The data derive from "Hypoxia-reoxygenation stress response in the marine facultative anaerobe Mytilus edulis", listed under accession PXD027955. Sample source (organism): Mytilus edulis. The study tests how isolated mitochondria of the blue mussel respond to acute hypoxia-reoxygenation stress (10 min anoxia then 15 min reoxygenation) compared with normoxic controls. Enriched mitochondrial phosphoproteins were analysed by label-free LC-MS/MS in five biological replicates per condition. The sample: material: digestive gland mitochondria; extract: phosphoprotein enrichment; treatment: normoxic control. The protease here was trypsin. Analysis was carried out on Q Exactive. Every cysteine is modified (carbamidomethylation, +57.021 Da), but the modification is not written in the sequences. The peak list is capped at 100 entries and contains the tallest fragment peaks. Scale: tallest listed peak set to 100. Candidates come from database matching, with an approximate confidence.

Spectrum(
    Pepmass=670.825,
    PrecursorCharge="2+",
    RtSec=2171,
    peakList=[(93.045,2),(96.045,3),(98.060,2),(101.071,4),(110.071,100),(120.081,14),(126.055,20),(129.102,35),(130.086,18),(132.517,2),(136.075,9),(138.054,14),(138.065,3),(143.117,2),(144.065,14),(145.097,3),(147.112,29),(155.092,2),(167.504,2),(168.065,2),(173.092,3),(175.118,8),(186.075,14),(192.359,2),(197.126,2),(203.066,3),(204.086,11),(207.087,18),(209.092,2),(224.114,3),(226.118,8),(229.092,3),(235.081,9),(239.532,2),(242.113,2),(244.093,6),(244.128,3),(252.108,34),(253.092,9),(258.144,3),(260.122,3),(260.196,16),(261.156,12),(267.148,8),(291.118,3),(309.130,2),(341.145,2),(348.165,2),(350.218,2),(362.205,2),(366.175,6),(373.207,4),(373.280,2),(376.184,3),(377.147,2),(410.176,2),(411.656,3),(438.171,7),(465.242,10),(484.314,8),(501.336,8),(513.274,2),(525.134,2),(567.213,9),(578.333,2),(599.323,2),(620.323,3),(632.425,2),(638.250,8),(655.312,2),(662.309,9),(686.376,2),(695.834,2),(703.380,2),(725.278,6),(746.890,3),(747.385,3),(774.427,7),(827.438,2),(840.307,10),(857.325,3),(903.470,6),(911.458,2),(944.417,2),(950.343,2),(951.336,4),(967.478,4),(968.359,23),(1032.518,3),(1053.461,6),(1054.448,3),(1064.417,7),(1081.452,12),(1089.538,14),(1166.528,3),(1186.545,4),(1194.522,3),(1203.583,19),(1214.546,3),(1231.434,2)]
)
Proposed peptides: {"HNGEEASDQLLK": 0.99}
Modified residues: none
Chemical formula: C55H89N17O22
Calculated monoisotopic mass: 1339.6368 Da
Explained intensity: 61%
Bonds covered: 11 of 11
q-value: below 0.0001
Source protein: Vitellogenin (MEDL_8662, A0A8S3QDI8)
Protein positions: 1336-1347
Peak identities: y1 = 147.112, y2 = 260.196, y3 = 373.280, y4 = 501.336, y7 = 774.427, y8 = 903.470, y9 = 1032.518, y10 = 1089.538, y11 = 1203.583, b2 = 252.108, b3 = 309.130, b4 = 438.171, b5 = 567.213, b6 = 638.250, b7 = 725.278, b8 = 840.307, b9 = 968.359, b10 = 1081.452, b11 = 1194.522, y1-H2O = 129.102, y1-NH3 = 130.086, y4-NH3 = 484.314, y6-NH3 = 686.376, y11-NH3 = 1186.545, b2-NH3 = 235.081, b3-H2O = 291.118, b8-H2O²⁺ = 411.656, b9-H2O = 950.343, b9-NH3 = 951.336, b10-NH3 = 1064.417, a2 = 224.114, a4 = 410.176, a10 = 1053.461, parent-NH3²⁺ = 662.309, internal SD = 203.066, internal DQ = 244.093, immonium Q = 101.071, immonium H = 110.071